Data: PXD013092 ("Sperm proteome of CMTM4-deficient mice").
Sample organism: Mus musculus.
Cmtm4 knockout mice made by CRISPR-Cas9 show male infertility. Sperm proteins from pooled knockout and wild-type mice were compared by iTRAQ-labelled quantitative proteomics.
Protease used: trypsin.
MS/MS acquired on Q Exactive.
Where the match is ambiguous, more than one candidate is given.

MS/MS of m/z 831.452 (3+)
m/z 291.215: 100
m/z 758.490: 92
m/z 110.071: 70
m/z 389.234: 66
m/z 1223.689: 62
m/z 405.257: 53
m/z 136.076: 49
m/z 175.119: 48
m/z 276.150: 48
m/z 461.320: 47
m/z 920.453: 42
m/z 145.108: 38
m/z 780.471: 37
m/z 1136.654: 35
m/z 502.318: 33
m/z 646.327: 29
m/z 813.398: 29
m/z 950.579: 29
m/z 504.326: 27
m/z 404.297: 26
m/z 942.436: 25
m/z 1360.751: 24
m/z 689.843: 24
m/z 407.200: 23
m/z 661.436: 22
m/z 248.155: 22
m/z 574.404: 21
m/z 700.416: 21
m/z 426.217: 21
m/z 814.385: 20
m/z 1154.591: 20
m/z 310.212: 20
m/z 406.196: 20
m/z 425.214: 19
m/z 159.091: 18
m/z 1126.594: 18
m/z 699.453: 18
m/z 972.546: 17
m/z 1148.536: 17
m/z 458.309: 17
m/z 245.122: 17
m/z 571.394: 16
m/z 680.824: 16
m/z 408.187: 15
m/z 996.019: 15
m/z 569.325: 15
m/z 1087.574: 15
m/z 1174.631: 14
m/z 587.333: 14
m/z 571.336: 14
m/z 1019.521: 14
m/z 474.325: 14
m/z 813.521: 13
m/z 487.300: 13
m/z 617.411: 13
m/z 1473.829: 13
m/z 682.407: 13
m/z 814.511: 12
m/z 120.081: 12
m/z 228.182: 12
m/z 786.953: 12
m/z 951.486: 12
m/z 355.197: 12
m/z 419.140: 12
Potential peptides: unknown
Precursor neutral mass: 2491.334 Da